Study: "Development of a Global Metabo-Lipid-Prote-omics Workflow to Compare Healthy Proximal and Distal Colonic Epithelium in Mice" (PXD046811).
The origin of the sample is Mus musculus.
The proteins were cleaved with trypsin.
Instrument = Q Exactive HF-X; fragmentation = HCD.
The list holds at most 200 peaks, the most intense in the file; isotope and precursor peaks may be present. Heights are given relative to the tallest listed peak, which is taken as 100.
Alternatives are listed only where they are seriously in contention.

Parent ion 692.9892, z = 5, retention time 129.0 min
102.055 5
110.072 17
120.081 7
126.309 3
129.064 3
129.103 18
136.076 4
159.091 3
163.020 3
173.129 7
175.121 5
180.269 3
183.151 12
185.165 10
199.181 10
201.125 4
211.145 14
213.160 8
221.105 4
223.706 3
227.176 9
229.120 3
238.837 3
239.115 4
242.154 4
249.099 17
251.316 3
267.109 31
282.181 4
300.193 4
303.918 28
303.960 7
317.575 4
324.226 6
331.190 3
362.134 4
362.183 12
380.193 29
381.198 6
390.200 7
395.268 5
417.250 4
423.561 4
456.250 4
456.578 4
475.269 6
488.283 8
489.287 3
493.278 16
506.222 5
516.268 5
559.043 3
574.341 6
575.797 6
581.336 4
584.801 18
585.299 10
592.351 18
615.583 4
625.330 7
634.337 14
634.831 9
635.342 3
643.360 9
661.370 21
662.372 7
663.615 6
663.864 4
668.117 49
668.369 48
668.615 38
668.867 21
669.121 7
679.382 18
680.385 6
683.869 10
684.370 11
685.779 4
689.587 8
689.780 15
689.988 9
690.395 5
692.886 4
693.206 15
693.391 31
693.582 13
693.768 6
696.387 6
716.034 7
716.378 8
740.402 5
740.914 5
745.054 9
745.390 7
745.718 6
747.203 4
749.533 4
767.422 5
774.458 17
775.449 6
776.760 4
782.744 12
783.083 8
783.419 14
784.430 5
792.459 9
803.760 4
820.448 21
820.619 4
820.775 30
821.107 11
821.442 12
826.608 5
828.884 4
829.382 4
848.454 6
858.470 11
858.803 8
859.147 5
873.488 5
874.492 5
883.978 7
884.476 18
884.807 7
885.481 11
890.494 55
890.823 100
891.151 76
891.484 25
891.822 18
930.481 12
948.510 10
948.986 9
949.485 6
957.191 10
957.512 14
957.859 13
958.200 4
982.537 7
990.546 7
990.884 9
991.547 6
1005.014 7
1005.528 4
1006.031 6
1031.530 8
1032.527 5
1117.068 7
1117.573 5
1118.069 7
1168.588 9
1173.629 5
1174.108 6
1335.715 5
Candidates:
1) EHLLVSIPLLISHLEAESIVVHTYAAHALER - 99%
Molecular formula: C158H254N42O45 | Theoretical neutral mass: 3459.8878 Da | Share of listed intensity explained: 58% | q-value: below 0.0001 | From protein: Exportin-2 (Cse1l, Q9ERK4) | Position in protein: 498-528 | Species: Mus musculus | Observed mass: 3459.910 Da | Order not fixed by the main ion series: E1-H2, P8-L9, L14-E15, E17-S18, L29-E30
Identified fragments: 175.12 y1 +R, 417.25 y3 +LE, 488.28 y4 +A, 625.33 y5 +H, 696.39 y6 +A, 767.42 y7 +A, 930.48 y8 +Y, 1031.53 y9 +T, 516.27 y9++, 1168.59 y10 +H, 584.80 y10++, 390.20 y10+++, 634.34 y11++ +V, 683.87 y12++ +V, 456.25 y12+++, 740.40 y13++ +I, 848.45 y15++ +ES, 883.98 y16++ +A, 1005.01 y18++ +LE, 716.03 y19+++ +H, 1117.07 y20++ +S, 745.05 y20+++, 1173.63 y21++ +I, 782.74 y21+++, 820.45 y22+++ +L, 890.49 y24+++ +PL, 957.19 y26+++ +SI, 267.11 b2 +EH, 380.19 b3 +L, 493.28 b4 +L, 592.35 b5 +V, 679.38 b6 +S, 792.46 b7 +I, 661.37 b18+++, 575.80 y10-H2O++, 249.10 b2-H2O, 362.18 b3-H2O, 475.27 b4-H2O, 574.34 b5-H2O, 331.19 b6-H2O++, 774.46 b7-H2O, 982.54 b18-H2O++, 102.06 a1, 239.12 a2, 689.59 p-NH3^5, 173.13 internal SI-CO, 183.15 internal IP-CO, 185.17 internal LV-CO, 199.18 internal LL-CO, 201.13 internal SI, 211.15 internal IP, 213.16 internal LV, 227.18 internal LL, 282.18 internal LVS-H2O, 300.19 internal LVS, 110.07 imm H, 136.08 imm Y, 381.20 b3 isotope, 489.29 y4 isotope, 585.30 y10++ isotope, 680.39 b6 isotope, 684.37 y12++ isotope, 745.39 y20+++ isotope, 745.72 y20+++ 2nd isotope, 783.08 y21+++ isotope, 783.42 y21+++ 2nd isotope, 820.78 y22+++ isotope, 821.11 y22+++ 2nd isotope, 821.44 y22+++ 3rd isotope, 890.82 y24+++ isotope, 891.15 y24+++ 2nd isotope, 891.48 y24+++ 3rd isotope, 1032.53 y9 isotope, 1117.57 y20++ isotope, 1118.07 y20++ 2nd isotope